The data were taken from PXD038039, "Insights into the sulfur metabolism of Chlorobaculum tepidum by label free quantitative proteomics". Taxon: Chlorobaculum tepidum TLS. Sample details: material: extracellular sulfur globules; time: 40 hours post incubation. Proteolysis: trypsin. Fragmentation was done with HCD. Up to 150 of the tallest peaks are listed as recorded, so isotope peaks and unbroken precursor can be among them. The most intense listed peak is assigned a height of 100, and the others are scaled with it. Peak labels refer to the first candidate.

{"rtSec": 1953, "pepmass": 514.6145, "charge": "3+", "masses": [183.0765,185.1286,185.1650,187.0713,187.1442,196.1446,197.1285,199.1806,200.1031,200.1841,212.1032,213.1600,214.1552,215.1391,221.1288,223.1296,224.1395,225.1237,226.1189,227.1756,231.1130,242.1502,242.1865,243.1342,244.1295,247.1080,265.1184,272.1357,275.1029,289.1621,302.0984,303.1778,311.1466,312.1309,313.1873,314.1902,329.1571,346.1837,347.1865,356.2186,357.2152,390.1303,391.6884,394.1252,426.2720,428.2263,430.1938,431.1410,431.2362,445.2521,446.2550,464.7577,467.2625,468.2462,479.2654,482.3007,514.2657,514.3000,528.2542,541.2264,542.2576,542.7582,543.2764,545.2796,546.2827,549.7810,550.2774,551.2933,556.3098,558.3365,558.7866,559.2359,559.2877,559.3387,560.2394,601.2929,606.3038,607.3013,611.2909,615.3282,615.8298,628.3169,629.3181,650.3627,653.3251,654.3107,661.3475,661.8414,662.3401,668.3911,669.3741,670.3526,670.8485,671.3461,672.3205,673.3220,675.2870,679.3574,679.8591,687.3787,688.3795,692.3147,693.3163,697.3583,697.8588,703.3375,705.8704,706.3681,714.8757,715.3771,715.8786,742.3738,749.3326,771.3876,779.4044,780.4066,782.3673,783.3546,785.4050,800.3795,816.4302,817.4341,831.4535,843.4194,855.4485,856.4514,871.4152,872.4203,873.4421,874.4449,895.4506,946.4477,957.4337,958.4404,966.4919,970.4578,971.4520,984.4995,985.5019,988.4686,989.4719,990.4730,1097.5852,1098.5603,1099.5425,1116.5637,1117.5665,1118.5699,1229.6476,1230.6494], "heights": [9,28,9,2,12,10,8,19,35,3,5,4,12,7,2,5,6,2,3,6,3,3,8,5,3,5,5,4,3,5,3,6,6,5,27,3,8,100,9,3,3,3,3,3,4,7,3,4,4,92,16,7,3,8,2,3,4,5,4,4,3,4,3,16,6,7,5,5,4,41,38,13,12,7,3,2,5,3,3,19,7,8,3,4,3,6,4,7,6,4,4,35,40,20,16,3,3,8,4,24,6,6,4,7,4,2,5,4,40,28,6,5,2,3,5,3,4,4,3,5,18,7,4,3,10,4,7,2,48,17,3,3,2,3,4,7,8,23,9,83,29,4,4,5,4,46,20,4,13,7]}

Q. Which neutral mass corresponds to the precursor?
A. Take the m/z, subtract 1.00728, multiply what remains by 3, and you get 1540.822 Da.

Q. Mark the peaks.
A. b2 (185.1286), internal LV-CO (185.1650), internal GE (187.0713), internal AQ (200.1031), internal LV (213.1600), internal QI-CO (214.1552), internal EL-CO (215.1391), y4^2 (223.1296), internal EL-H2O (225.1237), internal QI (242.1502), internal IK (242.1865), internal EL (243.1342), internal KD (244.1295), y2-NH3 (272.1357), y2 (289.1621), internal DGE (302.0984), b3 (313.1873), b3+i (314.1902), y3-NH3 (329.1571), y3 (346.1837), y3+i (347.1865), internal IKD (357.2152), b4 (426.2720), internal KDGE (430.1938), internal DGEE (431.1410), y4 (445.2521), y4+i (446.2550), y10-H2O^2 (549.7810), y10-H2O^2+i (550.2774), y5 (558.3365), y10^2 (558.7866), y10^2+i (559.2877), y11^2 (615.3282), y11^2+i (615.8298), y6-H2O (669.3741), y6-NH3 (670.3526), y12-NH3^2 (670.8485), y12-NH3^2+i (671.3461), y12^2 (679.3574), y12^2+i (679.8591), y6 (687.3787), y6+i (688.3795), y13-H2O^2 (705.8704), y13-H2O^2+i (706.3681), y13^2 (714.8757), y13^2+i (715.3771), y13^2+2i (715.8786), y8 (873.4421), y8+i (874.4449), b9-H2O (966.4919), y9-H2O (970.4578), y9-NH3 (971.4520), b9 (984.4995), b9+i (985.5019), y9 (988.4686), y9+i (989.4719), y9+2i (990.4730), b10 (1097.5852), y10-H2O (1098.5603), y10-NH3 (1099.5425), y10 (1116.5637), y10+i (1117.5665), y10+2i (1118.5699), y11 (1229.6476), y11+i (1230.6494)

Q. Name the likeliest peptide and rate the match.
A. IAQIKDGEELVGNR - 99%

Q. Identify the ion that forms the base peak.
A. That's y3 at m/z 346.1837, in other words the last 3 residues (GNR), charge 1+.

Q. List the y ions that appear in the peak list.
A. y2, y3, y4, y5, y6, y8, y9, y10, y11, y12 and y13.

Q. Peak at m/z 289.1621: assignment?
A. For m/z 289.1621, the assignment is y2: the last 2 residues (NR), charge 1+.